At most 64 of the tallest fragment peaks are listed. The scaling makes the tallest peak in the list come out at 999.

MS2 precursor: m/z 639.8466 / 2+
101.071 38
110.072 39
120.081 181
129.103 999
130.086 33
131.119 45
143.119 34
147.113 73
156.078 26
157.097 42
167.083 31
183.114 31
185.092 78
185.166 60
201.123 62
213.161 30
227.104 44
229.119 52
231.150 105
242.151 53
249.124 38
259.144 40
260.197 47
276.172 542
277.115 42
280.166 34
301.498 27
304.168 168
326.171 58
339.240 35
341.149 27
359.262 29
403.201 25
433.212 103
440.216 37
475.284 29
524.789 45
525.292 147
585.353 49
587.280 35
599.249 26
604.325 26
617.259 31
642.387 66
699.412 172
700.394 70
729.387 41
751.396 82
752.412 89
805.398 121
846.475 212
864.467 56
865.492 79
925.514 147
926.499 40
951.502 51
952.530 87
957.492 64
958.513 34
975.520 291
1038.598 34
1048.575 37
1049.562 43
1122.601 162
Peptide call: [Carbamidomethyl]-VFEFGGPEVLK
Certainty: 85%
Other possibilities: anything else 15%
Molecular formula: C61H91N13O17 | Calculated mass: 1277.6656 Da | Share of listed intensity explained: 63% | Backbone bonds with an ion: 9 of 10 | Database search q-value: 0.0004 | Source protein: Quinone oxidoreductase (CRYZ, Q08257) | Measured neutral mass: 1277.679 Da
Matched peaks:
101.071 38 unknown
110.072 39 unknown
120.081 181 imm F
129.103 999 a1
130.086 33 y1-NH3
131.119 45 unknown
143.119 34 unknown
147.113 73 y1
156.078 26 unknown
157.097 42 b1
167.083 31 unknown
183.114 31 unknown
185.092 78 unknown
185.166 60 VL-CO internal
201.123 62 EV-CO internal
213.161 30 VL internal
227.104 44 PE internal
229.119 52 EV internal
231.150 105 unknown
242.151 53 unknown
249.124 38 unknown
259.144 40 unknown
260.197 47 y2
276.172 542 a2
277.115 42 unknown
280.166 34 unknown
301.498 27 unknown
304.168 168 b2
326.171 58 PEV internal
339.240 35 unknown
341.149 27 GGPE internal
359.262 29 y3
403.201 25 unknown
433.212 103 b3
440.216 37 unknown
475.284 29 unknown
524.789 45 unknown
525.292 147 unknown
585.353 49 y5
587.280 35 unknown
599.249 26 unknown
604.325 26 unknown
617.259 31 unknown
642.387 66 y6
699.412 172 y7
700.394 70 unknown
729.387 41 unknown
751.396 82 unknown
752.412 89 unknown
805.398 121 unknown
846.475 212 y8
864.467 56 unknown
865.492 79 unknown
925.514 147 unknown
926.499 40 unknown
951.502 51 unknown
952.530 87 unknown
957.492 64 y9-H2O
958.513 34 unknown
975.520 291 y9
1038.598 34 unknown
1048.575 37 unknown
1049.562 43 unknown
1122.601 162 y10

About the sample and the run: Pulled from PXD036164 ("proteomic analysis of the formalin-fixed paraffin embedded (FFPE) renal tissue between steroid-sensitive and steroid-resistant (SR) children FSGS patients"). organism=Homo sapiens. Recorded for this sample: material: kidney biopsy, formalin-fixed paraffin-embedded; clinical group: focal segmental glomerulosclerosis (children). Enzyme: trypsin. Instrument used: Q Exactive HF. Fragmentation used: HCD.